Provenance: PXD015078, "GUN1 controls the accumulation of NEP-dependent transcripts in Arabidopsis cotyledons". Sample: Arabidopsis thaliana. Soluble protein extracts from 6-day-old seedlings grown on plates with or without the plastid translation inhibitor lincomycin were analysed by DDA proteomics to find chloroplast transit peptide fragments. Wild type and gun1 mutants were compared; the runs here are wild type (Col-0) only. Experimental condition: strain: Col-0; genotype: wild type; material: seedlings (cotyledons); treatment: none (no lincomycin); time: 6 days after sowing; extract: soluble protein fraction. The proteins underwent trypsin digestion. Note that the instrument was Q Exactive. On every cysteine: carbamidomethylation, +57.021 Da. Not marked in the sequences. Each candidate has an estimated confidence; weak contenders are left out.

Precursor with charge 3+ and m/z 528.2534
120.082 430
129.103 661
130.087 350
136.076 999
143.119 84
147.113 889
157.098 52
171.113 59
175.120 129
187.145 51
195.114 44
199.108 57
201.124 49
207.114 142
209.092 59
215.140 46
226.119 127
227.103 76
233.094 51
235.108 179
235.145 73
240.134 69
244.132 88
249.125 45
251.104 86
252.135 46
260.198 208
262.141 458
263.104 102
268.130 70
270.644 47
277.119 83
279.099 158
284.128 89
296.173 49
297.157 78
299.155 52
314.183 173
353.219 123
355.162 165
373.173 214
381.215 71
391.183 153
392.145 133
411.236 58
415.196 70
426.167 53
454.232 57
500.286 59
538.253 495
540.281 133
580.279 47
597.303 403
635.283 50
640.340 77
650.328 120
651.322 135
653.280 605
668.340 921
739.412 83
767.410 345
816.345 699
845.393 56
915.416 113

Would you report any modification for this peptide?
No modification to report.

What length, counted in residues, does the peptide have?
A total of 14 residues.

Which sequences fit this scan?
#1 KGQPEGAVYDFEDK 0.99

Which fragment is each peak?
imm(F) = 120.08, y1-H2O = 129.10, y1-NH3 = 130.09, imm(Y) = 136.08, internal AV-CO = 143.12, y1 = 147.11, internal AV = 171.11, internal PE-CO = 199.11, internal PE-H2O = 209.09, internal QP = 226.12, internal PE = 227.10, internal DF-CO = 235.11, y2-H2O = 244.13, internal FE-CO = 249.13, internal YD-CO = 251.10, y2 = 262.14, internal DF = 263.10, b5 2+ = 270.64, internal FE = 277.12, internal YD = 279.10, internal PEG = 284.13, b3-H2O = 296.17, b3-NH3 = 297.16, b6 2+ = 299.16, b3 = 314.18, internal QPE = 355.16, y3-H2O = 373.17, y3 = 391.18, internal DFE = 392.15, b4 = 411.24, internal YDF = 426.17, internal PEGAV = 454.23, y4 = 538.25, b5 = 540.28, b6-NH3 = 580.28, b6 = 597.30, y11 2+ = 635.28, a7 = 640.34, b7-H2O = 650.33, y5 = 653.28, b7 = 668.34, a8 = 739.41, b8 = 767.41, y6 = 816.35, y7 = 915.42

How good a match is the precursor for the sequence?
With a calculated m/z of 528.2510, the error comes to +4.6 ppm.

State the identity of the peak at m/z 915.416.
The ion at m/z 915.416 is y7, corresponding to the last 7 residues (VYDFEDK), charge 1+.

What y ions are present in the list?
y1, y2, y3, y4, y5, y6, y7 and y11.

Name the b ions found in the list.
b3, b4, b5, b6, b7 and b8.